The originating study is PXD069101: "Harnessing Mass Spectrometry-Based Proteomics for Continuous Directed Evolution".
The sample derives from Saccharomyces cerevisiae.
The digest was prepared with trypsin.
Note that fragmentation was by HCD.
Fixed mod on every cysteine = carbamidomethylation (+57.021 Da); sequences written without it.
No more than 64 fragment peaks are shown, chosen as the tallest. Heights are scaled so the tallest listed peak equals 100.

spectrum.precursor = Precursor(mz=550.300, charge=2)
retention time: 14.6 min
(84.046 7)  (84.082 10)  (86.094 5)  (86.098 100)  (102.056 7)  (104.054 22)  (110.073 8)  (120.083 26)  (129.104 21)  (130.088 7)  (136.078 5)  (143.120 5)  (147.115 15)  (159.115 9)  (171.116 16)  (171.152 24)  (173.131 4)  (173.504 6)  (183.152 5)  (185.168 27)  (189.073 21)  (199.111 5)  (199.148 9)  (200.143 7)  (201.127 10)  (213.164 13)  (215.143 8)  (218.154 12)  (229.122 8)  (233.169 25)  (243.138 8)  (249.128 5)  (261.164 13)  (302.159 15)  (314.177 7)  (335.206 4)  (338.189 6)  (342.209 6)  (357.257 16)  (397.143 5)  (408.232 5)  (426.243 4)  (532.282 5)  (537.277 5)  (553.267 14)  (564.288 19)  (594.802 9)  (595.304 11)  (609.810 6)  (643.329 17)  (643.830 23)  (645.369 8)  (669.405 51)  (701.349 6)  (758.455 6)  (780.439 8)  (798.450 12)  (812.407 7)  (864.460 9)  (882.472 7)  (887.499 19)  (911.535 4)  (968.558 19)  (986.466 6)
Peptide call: MGLEPNTPLK
Chance of being right: 99%
Formula: C48H82N12O15S; Explained intensity: 42%; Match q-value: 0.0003; From protein: 3-isopropylmalate dehydratase (LEU1, P07264); Location: 339-348; Species: Saccharomyces cerevisiae; Measured neutral mass: 1098.585 Da; Cleavage: one end was not made by the enzyme; Stretches of unproven order: P5-T7, P8-L9
Assigned peaks:
(84.046 7) [immonium E-H2O]  (84.082 10) [immonium K-NH3]  (86.094 5) [?]  (86.098 100) [immonium L/I]  (102.056 7) [immonium E]  (104.054 22) [immonium M]  (110.073 8) [?]  (120.083 26) [?]  (129.104 21) [y1-H2O]  (130.088 7) [y1-NH3]  (136.078 5) [?]  (143.120 5) [?]  (147.115 15) [y1]  (159.115 9) [?]  (171.116 16) [?]  (171.152 24) [?]  (173.131 4) [?]  (173.504 6) [?]  (183.152 5) [?]  (185.168 27) [?]  (189.073 21) [b2]  (199.111 5) [?]  (199.148 9) [?]  (200.143 7) [?]  (201.127 10) [?]  (213.164 13) [?]  (215.143 8) [?]  (218.154 12) [?]  (229.122 8) [?]  (233.169 25) [?]  (243.138 8) [?]  (249.128 5) [?]  (261.164 13) [?]  (302.159 15) [b3]  (314.177 7) [?]  (335.206 4) [y6 2+]  (338.189 6) [?]  (342.209 6) [?]  (357.257 16) [y3]  (397.143 5) [?]  (408.232 5) [?]  (426.243 4) [internal-NTPL]  (532.282 5) [?]  (537.277 5) [?]  (553.267 14) [?]  (564.288 19) [?]  (594.802 9) [?]  (595.304 11) [?]  (609.810 6) [?]  (643.329 17) [?]  (643.830 23) [?]  (645.369 8) [?]  (669.405 51) [y6]  (701.349 6) [?]  (758.455 6) [?]  (780.439 8) [y7-H2O]  (798.450 12) [y7]  (812.407 7) [?]  (864.460 9) [?]  (882.472 7) [?]  (887.499 19) [?]  (911.535 4) [y8]  (968.558 19) [y9]  (986.466 6) [?]